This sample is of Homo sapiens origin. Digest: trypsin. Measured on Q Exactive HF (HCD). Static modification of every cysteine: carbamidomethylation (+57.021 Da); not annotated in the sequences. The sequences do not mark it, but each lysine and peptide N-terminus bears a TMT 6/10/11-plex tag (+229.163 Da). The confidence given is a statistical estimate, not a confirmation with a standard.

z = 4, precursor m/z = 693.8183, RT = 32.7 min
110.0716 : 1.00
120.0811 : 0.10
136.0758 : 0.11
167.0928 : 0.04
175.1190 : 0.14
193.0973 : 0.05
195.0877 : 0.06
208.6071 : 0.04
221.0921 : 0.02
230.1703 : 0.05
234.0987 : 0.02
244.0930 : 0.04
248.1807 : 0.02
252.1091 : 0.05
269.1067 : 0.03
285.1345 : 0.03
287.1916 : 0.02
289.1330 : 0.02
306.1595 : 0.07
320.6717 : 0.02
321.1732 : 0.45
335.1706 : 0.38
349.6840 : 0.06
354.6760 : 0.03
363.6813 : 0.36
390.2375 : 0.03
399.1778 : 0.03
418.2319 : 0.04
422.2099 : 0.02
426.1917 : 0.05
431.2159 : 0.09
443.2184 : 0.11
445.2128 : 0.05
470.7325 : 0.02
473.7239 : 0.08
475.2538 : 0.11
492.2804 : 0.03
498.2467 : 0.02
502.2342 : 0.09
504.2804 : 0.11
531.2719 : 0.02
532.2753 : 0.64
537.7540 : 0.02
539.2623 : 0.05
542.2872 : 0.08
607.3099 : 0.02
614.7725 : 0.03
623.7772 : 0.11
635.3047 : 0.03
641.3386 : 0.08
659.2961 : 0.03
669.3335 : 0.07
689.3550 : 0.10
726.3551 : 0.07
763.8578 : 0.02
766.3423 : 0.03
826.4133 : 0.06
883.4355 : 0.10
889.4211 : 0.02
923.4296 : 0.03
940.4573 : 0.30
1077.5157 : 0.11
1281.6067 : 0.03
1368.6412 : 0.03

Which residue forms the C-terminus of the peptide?
Residue: arginine (R).

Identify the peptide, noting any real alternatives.
1) GMGGHGYGGAGDASSGFHGGHFVHMR 99%

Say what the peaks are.
110.0716 [immonium H], 120.0811 [immonium F], 136.0758 [immonium Y], 167.0928 [int(GH-CO)], 175.1190 [y1], 193.0973 [int(GY-CO)], 195.0877 [int(GH)], 221.0921 [int(GY)], 230.1703 [cleaved tag], 244.0930 [int(AGD)], 252.1091 [int(GGH)], 269.1067 [int(HM)], 285.1345 [int(FH)], 287.1916 [b1], 289.1330 [y2-NH3], 306.1595 [y2], 335.1706 [b5++], 354.6760 [b6-H2O++], 363.6813 [b6++], 390.2375 [a2], 399.1778 [int(GFHG)], 418.2319 [b2], 426.1917 [y3-NH3], 443.2184 [y3], 445.2128 [b7++], 470.7325 [y8++], 473.7239 [b8++], 475.2538 [b3], 502.2342 [b9++], 504.2804 [a4], 532.2753 [b4], 537.7540 [b10++], 539.2623 [y9++], 542.2872 [y4], 614.7725 [b12-H2O++], 623.7772 [b12++], 641.3386 [a5], 659.2961 [b13++], 669.3335 [b5], 689.3550 [y5], 726.3551 [b6], 763.8578 [y14++], 826.4133 [y6], 883.4355 [y7], 889.4211 [b7], 923.4296 [y8-NH3], 940.4573 [y8], 1077.5157 [y9], 1281.6067 [y11], 1368.6412 [y12]

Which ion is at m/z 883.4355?
mz=883.4355; ion=y7; description=the last 7 residues (GHFVHMR), charge 1+